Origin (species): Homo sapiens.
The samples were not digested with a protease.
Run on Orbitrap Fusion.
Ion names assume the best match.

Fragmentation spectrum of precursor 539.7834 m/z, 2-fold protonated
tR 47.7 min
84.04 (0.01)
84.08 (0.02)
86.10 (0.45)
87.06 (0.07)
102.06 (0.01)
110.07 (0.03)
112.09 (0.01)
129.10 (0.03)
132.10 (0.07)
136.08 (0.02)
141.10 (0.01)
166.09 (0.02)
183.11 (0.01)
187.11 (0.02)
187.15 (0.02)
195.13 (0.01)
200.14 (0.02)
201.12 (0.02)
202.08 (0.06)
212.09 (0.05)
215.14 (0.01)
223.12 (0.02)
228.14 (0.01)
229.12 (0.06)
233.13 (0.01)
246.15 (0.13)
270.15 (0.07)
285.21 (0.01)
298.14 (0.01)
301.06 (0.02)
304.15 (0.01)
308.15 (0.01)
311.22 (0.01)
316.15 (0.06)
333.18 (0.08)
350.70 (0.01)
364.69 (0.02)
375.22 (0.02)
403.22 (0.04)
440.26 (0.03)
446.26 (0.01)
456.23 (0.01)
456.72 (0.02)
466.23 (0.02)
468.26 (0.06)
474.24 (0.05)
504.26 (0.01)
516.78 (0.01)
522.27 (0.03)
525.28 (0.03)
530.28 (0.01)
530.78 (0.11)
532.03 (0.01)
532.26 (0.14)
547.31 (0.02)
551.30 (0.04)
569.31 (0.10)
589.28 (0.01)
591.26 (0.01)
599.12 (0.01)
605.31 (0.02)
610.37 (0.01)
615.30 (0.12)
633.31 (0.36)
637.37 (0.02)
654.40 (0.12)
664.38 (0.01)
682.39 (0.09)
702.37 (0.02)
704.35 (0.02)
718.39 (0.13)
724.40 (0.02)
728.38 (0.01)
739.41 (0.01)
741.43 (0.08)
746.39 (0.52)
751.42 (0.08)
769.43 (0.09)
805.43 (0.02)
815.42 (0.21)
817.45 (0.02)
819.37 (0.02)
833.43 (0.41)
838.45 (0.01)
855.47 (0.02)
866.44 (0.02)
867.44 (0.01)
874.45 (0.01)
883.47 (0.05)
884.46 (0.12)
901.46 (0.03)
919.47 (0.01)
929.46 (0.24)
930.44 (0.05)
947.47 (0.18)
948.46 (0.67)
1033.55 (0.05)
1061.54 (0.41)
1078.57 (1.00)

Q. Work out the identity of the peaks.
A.
132.10 → y1 +L
246.15 → y2 +N
333.18 → y3 +S
446.26 → y4 +L
547.31 → y5 +T
304.15 → b2 +RM(ox)
403.22 → b3 +V
532.26 → b4 +E
633.31 → b5 +T
746.39 → b6 +L
833.43 → b7 +S
947.47 → b8 +N
474.24 → b8++
228.14 → y2-H2O
229.12 → y2-NH3
316.15 → y3-NH3
468.26 → b4-CH4SO
569.31 → b5-CH4SO
615.30 → b5-H2O
308.15 → b5-H2O++
682.39 → b6-CH4SO
728.38 → b6-H2O
364.69 → b6-H2O++
769.43 → b7-CH4SO
815.42 → b7-H2O
883.47 → b8-CH4SO
929.46 → b8-H2O
930.44 → b8-NH3
375.22 → a3
504.26 → a4
605.31 → a5
718.39 → a6
805.43 → a7
919.47 → a8
530.78 → precursor-H2O++
1078.57 → precursor
183.11 → LS-H2O internal
187.15 → TL-CO internal
201.12 → LS internal
202.08 → SN internal
215.14 → TL internal
84.04 → immonium E-H2O
86.10 → immonium L/I
87.06 → immonium N
102.06 → immonium E
112.09 → immonium R-NH3

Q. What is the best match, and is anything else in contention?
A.
1) RM(ox)VETLSNL (prob. 99%)

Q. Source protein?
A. DNA ligase 1 (LIG1, P18858), residues 307 to 315.

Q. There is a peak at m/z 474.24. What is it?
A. The ion at m/z 474.24 is b8++, corresponding to the first 8 residues (RMVETLSN), charge 2+.